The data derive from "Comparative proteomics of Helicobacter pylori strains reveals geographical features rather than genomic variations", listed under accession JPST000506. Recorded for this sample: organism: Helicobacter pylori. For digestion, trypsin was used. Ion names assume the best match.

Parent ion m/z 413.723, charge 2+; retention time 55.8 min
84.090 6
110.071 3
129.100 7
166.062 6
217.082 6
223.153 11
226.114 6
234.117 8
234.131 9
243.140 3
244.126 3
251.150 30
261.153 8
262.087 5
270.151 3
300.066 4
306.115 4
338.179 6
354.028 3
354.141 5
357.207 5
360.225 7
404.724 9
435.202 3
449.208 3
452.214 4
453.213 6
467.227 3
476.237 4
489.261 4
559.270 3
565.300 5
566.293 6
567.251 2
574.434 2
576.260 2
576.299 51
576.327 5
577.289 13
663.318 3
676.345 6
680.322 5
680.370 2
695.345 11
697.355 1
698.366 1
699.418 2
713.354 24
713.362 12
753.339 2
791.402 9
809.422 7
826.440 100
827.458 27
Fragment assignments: 261.153: y2, 360.225: y3, 489.261: y4, 576.299: y5, 713.354: y6, 251.150: b2, 338.179: b3, 467.227: b4, 234.117: b4²⁺, 566.293: b5, 244.126: y2-NH3, 559.270: y5-NH3, 695.345: y6-H2O, 449.208: b4-H2O, 663.318: b6-NH3, 223.153: a2, 404.724: prec-H2O²⁺, 826.440: prec, 354.141: int(HSE), 110.071: imm H
Interpretation: LHSEVNK - secure
Modified residues: none | Molecular formula: C35H59N11O12 | Monoisotopic mass: 825.4345 Da | Explained intensity: 61% | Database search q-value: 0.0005 | Measured neutral mass: 825.431 Da